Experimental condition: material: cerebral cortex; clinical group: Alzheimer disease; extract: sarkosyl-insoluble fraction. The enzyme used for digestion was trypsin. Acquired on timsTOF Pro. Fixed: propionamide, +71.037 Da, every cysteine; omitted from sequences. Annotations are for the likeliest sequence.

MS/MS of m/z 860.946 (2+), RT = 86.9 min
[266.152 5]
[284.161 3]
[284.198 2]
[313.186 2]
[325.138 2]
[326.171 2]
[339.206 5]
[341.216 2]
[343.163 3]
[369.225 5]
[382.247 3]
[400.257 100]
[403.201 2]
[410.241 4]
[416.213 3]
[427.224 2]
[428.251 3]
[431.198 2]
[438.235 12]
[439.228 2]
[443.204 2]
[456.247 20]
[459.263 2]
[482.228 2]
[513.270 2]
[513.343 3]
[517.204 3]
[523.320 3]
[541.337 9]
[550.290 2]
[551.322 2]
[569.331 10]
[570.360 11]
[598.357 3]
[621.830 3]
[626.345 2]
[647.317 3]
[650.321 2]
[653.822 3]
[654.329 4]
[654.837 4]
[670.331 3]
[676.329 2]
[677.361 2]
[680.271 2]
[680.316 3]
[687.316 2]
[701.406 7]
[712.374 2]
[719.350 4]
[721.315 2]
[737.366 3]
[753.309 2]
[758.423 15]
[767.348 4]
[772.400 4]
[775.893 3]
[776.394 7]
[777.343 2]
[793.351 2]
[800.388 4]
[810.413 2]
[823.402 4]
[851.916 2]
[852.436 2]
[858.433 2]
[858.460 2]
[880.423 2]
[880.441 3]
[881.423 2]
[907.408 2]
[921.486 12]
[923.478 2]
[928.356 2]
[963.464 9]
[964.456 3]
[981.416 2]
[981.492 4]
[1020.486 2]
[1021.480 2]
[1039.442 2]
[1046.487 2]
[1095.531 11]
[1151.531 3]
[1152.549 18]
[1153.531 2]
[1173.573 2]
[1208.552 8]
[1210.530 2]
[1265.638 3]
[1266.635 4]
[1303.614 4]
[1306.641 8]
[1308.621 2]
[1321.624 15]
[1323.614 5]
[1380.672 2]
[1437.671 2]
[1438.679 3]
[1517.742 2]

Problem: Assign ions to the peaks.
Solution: 400.26 y4, 513.34 y5 +I, 570.36 y6 +G, 701.41 y7 +M, 758.42 y8 +G, 921.49 y9 +Y, 1095.53 y10 +C, 1152.55 y11 +G, 1265.64 y12 +L, 1380.67 y13 +D, 1437.67 y14 +G, 719.35 y14(2+), 775.89 y15(2+) +L, 284.20 b3 +LGL, 341.22 b4 +G, 456.25 b5 +D, 569.33 b6 +L, 626.35 b7 +G, 800.39 b8 +C, 963.46 b9 +Y, 1020.49 b10 +G, 1151.53 b11 +M, 1208.55 b12 +G, 1321.62 b13 +I, 1517.74 b15 +PV, 382.25 y4-H2O, 438.24 b5-H2O, 551.32 b6-H2O, 1303.61 b13-H2O, 428.25 a5, 541.34 a6, 598.36 a7, 772.40 a8, 852.44 precursor-NH3(2+), 343.16 int GLGD, 1266.64 y12 isotope, 1438.68 y14 isotope

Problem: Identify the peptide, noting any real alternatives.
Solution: {"LGLGDLGCYGMGIPVGK": "99%"}

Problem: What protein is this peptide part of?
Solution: NADP-dependent malic enzyme, mitochondrial (ME3, Q16798), residues 192 to 208.

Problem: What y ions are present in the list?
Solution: y4, y5, y6, y7, y8, y9, y10, y11, y12, y13, y14 and y15.

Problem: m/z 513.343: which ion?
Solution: Ion: y5. m/z: 513.343. Corresponds to the last 5 residues (IPVGK), charge 1+.

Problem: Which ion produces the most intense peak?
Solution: That peak, m/z 400.257, is y4: the last 4 residues (PVGK), charge 1+.